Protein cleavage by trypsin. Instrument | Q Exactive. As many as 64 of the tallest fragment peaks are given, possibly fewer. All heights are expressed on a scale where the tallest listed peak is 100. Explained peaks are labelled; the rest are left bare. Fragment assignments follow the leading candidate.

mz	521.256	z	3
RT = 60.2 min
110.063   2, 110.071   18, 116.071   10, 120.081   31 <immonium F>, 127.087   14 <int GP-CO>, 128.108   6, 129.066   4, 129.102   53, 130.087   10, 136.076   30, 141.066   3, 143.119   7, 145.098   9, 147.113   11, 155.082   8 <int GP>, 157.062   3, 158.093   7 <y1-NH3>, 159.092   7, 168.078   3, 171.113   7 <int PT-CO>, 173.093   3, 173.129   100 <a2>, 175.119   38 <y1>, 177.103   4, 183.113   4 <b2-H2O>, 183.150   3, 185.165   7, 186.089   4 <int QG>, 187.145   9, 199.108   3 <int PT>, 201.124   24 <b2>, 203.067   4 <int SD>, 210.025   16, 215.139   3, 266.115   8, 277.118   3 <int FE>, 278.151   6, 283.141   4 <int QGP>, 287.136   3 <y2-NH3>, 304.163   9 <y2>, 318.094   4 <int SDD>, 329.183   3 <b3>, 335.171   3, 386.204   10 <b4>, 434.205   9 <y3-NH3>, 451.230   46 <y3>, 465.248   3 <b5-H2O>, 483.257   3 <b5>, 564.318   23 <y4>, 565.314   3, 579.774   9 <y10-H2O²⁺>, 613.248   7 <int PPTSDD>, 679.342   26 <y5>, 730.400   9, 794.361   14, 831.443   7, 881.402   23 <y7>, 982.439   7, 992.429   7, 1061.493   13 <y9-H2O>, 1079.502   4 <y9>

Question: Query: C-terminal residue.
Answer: R = arginine.

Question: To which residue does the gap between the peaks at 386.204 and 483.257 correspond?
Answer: With a residue mass of 97.053, proline (P) matches the gap of 97.053.

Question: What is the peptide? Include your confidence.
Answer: {"TVQGPPTSDDIFER": "99%"}

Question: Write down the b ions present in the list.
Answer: b2, b3, b4 and b5.

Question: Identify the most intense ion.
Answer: m/z 173.129, ion a2, the first 2 residues (TV), charge 1+, minus CO.

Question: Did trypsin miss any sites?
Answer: There are none.

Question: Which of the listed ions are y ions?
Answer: y1, y2, y3, y4, y5, y7 and y9.